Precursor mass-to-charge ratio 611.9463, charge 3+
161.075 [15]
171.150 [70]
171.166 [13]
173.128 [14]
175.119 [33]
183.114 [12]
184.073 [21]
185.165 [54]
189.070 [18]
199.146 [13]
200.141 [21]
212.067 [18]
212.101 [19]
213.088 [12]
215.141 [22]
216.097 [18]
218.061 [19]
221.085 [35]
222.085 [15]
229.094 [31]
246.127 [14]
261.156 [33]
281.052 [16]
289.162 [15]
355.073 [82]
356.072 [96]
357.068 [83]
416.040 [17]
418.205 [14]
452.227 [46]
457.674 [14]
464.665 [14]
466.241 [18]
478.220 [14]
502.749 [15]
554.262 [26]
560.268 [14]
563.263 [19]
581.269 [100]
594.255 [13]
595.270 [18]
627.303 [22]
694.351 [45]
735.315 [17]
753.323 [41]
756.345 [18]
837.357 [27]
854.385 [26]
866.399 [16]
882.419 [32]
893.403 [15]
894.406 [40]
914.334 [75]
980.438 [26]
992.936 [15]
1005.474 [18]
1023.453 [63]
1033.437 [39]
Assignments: y1 +R at 175.119, y2 +N at 289.162, y3 +Y at 452.227, y5 +LE at 694.351, y6 +C[Carbamidomethyl] at 854.385, b2 +TN at 216.097, b4 +IH at 466.241, b5 +D at 581.269, b7 +N[Deamidated]G at 753.323, b8 +I at 866.399, b9 +N at 980.438, y6-NH3 at 837.357, b5-H2O at 563.263, b7-H2O at 735.315
ID: TNIHDN[Deamidated]GINC[Carbamidomethyl]LEYNR 90%
Cleavages seen: 10 of 14 | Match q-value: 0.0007 | Precursor neutral mass: 1832.817 Da

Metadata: Sample details: organism: Plasmodium falciparum; strain: NF54; extract: streptavidin pull-down of biotinylated proteins; method: nanoLC-MS/MS Orbitrap Exploris 480 DDA positive mode. The digest was prepared with trypsin. Fragmentation used: HCD.